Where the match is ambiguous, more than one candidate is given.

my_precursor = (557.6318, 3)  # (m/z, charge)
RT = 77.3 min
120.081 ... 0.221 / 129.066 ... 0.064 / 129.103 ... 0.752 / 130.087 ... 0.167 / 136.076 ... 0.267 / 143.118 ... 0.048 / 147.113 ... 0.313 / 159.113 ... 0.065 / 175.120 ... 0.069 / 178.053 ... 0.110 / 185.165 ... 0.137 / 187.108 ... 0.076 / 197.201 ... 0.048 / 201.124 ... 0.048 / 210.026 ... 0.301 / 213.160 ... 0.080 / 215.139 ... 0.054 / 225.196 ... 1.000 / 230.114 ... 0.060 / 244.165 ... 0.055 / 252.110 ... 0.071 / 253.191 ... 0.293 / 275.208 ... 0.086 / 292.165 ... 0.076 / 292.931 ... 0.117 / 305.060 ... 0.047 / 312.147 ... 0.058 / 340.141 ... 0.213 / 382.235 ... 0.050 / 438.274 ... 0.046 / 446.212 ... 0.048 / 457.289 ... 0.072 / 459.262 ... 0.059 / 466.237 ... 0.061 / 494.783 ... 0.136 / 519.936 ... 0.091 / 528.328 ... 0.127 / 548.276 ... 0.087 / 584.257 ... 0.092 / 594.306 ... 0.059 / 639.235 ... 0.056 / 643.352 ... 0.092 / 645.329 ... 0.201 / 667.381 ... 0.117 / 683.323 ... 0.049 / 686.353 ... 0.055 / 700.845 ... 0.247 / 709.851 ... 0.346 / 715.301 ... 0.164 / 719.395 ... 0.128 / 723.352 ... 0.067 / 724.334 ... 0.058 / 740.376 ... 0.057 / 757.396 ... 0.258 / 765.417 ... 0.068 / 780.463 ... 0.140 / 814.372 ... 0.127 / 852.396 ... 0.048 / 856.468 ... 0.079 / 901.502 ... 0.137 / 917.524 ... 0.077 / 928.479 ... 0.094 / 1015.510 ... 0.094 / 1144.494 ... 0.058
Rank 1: [Delta:H(2)C(2)]-LLEGEDAHLTQYKK
Confidence: good
Alternative assignments: none close
Modified residues: an acetaldehyde adduct on the N-terminus | Precursor error: +3.6 ppm | Explained intensity: 53% | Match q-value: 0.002 | From protein: Keratin, type I cytoskeletal 17 (KRT17, Q04695) | Protein positions: 387-400 | Species: Homo sapiens
What each peak is: {"147.113": "y1", "275.208": "y2", "438.274": "y3", "667.381": "y5", "780.463": "y6", "917.524": "y7", "459.262": "y7++", "494.783": "y8++", "645.329": "y11++", "709.851": "y12++", "253.191": "b2", "382.235": "b3", "683.323": "b6", "446.212": "b8++", "129.103": "y1-H2O", "130.087": "y1-NH3", "700.845": "y12-H2O++", "225.196": "a2", "215.139": "int. LT", "230.114": "int. TQ", "292.165": "int. YK", "136.076": "immonium Y"}

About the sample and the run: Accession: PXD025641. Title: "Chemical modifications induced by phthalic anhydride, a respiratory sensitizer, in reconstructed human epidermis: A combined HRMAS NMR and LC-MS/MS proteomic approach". Taxon: Homo sapiens. Recorded for this sample: material: reconstructed human epidermis. Proteolytic enzyme: trypsin. Which instrument? Q Exactive HF.